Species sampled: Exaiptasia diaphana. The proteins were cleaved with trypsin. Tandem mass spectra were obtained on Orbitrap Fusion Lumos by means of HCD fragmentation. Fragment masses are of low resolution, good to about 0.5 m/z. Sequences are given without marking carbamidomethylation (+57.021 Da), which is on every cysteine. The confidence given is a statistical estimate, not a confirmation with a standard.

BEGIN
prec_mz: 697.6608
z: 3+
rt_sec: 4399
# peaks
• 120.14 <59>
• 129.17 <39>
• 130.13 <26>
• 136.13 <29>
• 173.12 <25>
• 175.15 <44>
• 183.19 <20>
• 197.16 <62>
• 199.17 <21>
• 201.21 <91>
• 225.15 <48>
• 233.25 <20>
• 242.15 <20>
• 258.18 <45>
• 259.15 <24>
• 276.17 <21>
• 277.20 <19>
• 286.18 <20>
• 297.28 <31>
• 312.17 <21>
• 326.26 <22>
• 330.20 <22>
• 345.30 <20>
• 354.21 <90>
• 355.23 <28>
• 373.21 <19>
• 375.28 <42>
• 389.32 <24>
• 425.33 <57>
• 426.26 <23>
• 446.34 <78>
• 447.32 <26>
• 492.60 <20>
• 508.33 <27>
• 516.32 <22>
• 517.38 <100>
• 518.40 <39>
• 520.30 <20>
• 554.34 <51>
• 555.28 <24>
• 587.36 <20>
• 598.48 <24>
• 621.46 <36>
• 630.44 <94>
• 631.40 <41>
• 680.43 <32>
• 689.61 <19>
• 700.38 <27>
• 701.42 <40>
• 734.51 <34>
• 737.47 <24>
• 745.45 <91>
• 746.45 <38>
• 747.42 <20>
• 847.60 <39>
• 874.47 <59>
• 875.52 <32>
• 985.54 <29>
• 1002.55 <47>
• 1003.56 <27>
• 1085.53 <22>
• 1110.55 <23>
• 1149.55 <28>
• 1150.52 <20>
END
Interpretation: (pyro)-QLEAEFLQM(ox)QEDLAAAER (firm, 99%)
Modified residues: cyclisation to pyroglutamate on the N-terminus and oxidation on M9
Calculated mass: 2089.9626 Da
Precursor mass error: -1.0 ppm
Backbone bonds with an ion: 14 of 17
Organism: Exaiptasia diaphana
Ion assignments: 120.14 immonium F, 175.15 y1, 197.16 a2, 225.15 b2, 286.18 y2-H2O, 326.26 a3, 354.21 b3, 355.23 b3+i, 373.21 y7²⁺, 375.28 y3, 425.33 b4, 426.26 b4+i, 446.34 y4, 447.32 y4+i, 517.38 y5, 518.40 y5+i, 554.34 b5, 555.28 b5+i, 630.44 y6, 631.40 y6+i, 701.42 b6, 745.45 y7, 746.45 y7+i, 874.47 y8, 875.52 y8+i, 985.54 y9-NH3, 1002.55 y9, 1003.56 y9+i, 1149.55 y10, 1150.52 y10+i